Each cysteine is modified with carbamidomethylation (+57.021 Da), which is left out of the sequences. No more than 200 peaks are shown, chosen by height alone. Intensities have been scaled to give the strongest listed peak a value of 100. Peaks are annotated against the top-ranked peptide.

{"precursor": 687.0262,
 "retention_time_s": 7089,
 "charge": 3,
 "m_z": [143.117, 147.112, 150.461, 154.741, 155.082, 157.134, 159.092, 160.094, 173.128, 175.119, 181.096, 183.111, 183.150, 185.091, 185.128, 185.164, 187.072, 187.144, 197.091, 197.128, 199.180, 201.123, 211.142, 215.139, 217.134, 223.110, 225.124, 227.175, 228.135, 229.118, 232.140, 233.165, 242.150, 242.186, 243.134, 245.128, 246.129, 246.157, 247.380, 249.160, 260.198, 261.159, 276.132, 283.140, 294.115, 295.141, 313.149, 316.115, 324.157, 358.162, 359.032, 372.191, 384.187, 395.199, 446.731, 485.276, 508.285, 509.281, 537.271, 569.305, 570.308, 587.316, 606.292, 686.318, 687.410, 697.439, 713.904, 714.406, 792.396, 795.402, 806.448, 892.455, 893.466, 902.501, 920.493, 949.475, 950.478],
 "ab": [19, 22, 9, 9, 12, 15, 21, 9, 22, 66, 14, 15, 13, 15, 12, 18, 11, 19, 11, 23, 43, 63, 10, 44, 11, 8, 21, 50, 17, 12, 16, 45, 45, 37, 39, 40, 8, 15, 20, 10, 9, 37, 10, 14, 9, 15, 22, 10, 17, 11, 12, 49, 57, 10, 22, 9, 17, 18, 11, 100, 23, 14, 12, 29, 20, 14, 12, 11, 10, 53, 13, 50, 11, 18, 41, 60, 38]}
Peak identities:
175.119: y1
197.128: a2
225.124: b2
242.150: internal ALG
246.157: y2
295.141: internal PSQ-H2O
313.149: internal PSQ
324.157: internal PPE
372.191: b3
384.187: internal PSQA
446.731: y8 2+
485.276: b4
569.305: y5
570.308: y5 13C
795.402: y7
892.455: y8
893.466: y8 13C
949.475: y9
950.478: y9 13C
Likeliest peptide: [-17.0265]-QLFLEPSQALGPPEPPEAR [probable, 90%]
Calculated monoisotopic mass: 2058.0422 Da; Order not shown by the fragments: Q1-L2, E5-L10, P13-E14, P15-E17

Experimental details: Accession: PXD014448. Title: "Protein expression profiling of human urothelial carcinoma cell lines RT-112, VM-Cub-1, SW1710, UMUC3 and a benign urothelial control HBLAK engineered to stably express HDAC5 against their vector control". In terms of species, the sample is from Homo sapiens. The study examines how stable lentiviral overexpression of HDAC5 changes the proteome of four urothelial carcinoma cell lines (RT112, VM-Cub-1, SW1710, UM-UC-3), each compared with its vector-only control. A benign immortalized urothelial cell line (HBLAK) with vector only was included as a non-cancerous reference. Sample conditions: strain: UM-UC-3; material: cultured cells; genotype: HDAC5 overexpression (lentiviral); health: urothelial carcinoma; medium: DMEM GlutaMAX with 10% fetal calf serum. Digestion protease: trypsin. MS2 spectra: HCD, acquired on Q Exactive.